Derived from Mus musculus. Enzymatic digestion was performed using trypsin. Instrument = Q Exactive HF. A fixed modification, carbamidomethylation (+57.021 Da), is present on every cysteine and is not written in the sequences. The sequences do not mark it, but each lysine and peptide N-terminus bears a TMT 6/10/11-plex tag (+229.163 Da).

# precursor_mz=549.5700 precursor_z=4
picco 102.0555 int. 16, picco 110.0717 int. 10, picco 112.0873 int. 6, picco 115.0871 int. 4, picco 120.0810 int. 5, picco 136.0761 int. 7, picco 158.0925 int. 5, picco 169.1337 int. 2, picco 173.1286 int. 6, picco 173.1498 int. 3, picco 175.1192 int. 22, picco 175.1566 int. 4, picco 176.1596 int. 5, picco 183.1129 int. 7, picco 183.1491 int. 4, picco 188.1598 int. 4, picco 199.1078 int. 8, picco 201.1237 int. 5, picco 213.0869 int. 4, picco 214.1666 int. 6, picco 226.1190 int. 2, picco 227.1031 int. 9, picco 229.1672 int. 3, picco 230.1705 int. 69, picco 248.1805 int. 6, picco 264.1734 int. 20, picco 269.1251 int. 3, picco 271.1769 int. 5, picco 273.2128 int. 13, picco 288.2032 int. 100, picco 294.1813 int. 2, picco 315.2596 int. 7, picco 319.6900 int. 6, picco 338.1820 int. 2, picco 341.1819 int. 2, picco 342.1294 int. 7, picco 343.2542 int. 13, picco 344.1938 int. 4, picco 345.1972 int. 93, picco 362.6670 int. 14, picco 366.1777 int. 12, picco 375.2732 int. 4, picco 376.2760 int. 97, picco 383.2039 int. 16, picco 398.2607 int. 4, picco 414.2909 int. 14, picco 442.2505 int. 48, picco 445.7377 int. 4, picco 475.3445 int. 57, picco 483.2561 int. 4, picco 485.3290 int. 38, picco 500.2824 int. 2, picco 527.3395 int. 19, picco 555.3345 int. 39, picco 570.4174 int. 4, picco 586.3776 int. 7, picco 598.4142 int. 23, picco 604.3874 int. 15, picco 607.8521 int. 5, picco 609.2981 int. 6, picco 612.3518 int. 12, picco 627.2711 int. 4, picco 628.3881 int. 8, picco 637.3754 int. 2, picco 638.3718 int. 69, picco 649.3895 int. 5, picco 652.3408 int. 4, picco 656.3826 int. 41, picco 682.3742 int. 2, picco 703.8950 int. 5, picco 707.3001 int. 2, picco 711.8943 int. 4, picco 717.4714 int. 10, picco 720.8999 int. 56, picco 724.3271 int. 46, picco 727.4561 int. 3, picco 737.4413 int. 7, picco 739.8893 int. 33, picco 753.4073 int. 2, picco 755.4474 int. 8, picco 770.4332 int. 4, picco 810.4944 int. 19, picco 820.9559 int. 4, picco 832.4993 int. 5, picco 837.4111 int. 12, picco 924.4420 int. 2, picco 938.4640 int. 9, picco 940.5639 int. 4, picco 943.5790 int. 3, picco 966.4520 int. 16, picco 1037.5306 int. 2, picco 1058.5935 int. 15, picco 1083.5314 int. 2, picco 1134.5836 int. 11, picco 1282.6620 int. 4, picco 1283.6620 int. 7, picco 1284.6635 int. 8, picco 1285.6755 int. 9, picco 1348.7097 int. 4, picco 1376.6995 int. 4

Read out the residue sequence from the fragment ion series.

The precursor has m/z 549.5700 and charge 4+, which gives a neutral mass of 2194.251 Da.

y ladder, starting at 19.018 for water plus a proton, read from the C-terminus:
y1 376.2760: +357.2582 = K(+229.16)
y2 475.3445: +99.0685 = V
y3 604.3874: +129.0429 = E
y4 717.4714: +113.0840 = L/I
y5 832.4993: +115.0279 = D
y7 1058.5935: +226.0942 = a gap that fits E + P (order open)
Interval from the last y ion to the full peptide (MH+): 1136.66 = an unassigned stretch

b ladder from the N-terminus, baseline proton = 1.007:
b1 345.1972: +344.1899 = D with the terminal +229.16
b2 442.2505: +97.0533 = P
b3 555.3345: +113.0840 = L/I
b4 656.3826: +101.0481 = T
b5 755.4474: +99.0648 = V

b 755.4474 plus y 1058.5935 differs from the neutral mass plus two protons by 382.22 = an unassigned stretch

These steps get as far as DPLTV{382.22}{226.0942}DLEVK, leaving the gaps open. Each L may be isoleucine.

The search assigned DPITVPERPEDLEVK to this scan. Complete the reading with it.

382.22 Da is PER, whose residues add up to 382.196.
226.0942 Da is PE, whose residues add up to 226.095.
Total: 2194.225 Da calculated, 2194.251 Da from the precursor.

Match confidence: fairly high, 90%
Peak annotations: y1 376.2760; b1 345.1972; b4-18 638.3718; intact tag 230.1705; y2 475.3445; y10(2+) 720.8999; b2 442.2505; internal PERPED 724.3271; b4 656.3826; b3 555.3345; b11(2+) 739.8893; a3 527.3395; Imm-E 102.0555; internal PER 383.2039; y3 604.3874; y7 1058.5935; y4 717.4714; internal PE 227.1031; a4 628.3881; internal PE-28 199.1078; b5 755.4474; internal TV-18 183.1129; internal PED 342.1294; y3-18 586.3776; b5-18 737.4413; internal TV-28 173.1286; internal PERPE 609.2981; Imm-R-17 112.0873; internal TV 201.1237; y5 832.4993; y8(2+) 607.8521; y10-18(2+) 711.8943; y12(2+) 820.9559; y11(2+) 770.4332; a5 727.4561; y3-17(2+) 294.1813; b10(2+) 682.3742